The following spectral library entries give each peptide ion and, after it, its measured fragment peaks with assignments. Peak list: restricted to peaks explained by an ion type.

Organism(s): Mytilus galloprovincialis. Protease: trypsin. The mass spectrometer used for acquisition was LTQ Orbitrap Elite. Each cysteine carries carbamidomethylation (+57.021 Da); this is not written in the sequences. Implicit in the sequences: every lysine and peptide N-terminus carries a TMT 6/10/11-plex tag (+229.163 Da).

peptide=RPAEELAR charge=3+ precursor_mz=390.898
102.055 (39) "immonium E"
112.087 (16) "immonium R-NH3"
141.102 (7) "int PA-CO"
158.092 (21) "y1-NH3"
169.097 (11) "int PA"
175.119 (92) "y1"
229.130 (19) "y2-NH3"
230.170 (68) "intact tag"
246.156 (33) "y2"
259.093 (8) "int EE"
298.140 (10) "int PAE"
330.130 (8) "int AEE"
342.214 (7) "y3-NH3"
359.240 (51) "y3"
386.272 (9) "b1"
427.182 (9) "int PAEE"
466.297 (9) "b2-NH3"
470.272 (15) "y4-H2O"
488.283 (58) "y4"
537.334 (32) "b3-NH3"
599.315 (14) "y5-H2O"
617.325 (65) "y5"
666.376 (20) "b4-NH3"
688.363 (44) "y6"
768.392 (12) "y7-NH3"
784.451 (8) "a5"
785.413 (100) "y7"
795.418 (19) "b5-NH3"
812.444 (36) "b5"
Confidence in the match: 99%

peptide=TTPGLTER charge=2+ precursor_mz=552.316
158.092 (22) "y1-NH3"
175.119 (93) "y1"
230.170 (100) "intact tag"
303.223 (12) "a1"
331.218 (25) "b1"
404.269 (13) "a2"
432.265 (26) "b2"
586.340 (49) "b4"
655.338 (15) "y6-NH3"
671.428 (30) "a5"
672.366 (44) "y6"
699.422 (32) "b5"
773.412 (26) "y7"
Confidence in the match: 99%